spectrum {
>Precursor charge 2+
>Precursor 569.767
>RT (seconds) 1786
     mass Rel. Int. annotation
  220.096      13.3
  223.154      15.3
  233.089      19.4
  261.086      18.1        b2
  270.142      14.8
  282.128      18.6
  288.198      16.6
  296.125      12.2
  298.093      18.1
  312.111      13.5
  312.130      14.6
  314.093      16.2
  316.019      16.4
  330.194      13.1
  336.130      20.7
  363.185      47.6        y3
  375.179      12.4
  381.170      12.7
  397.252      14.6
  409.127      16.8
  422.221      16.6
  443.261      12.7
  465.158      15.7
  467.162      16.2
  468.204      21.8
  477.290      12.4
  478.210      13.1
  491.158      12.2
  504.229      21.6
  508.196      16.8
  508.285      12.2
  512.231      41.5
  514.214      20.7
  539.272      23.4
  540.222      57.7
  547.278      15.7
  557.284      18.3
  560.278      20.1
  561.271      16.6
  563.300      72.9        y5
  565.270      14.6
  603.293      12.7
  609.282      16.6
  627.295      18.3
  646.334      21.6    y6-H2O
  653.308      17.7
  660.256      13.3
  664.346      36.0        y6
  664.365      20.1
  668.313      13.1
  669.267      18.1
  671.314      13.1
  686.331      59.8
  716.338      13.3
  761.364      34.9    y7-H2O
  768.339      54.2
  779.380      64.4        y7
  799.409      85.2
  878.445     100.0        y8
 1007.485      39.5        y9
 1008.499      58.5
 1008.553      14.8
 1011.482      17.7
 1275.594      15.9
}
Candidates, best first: {"MEVDTSLSEK": 0.99}
PTMs: none | Formula: C46H79N11O20S | Calculated monoisotopic mass: 1137.5224 Da | Explained intensity: 28% | Bond coverage: 6 of 9 | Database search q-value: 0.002 | Observed mass: 1137.519 Da | Residues the ladder does not order: S6-L7, S8-K10

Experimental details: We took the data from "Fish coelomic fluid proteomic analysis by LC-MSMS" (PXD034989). Protease used: trypsin. What were the spectra measured on? timsTOF Pro.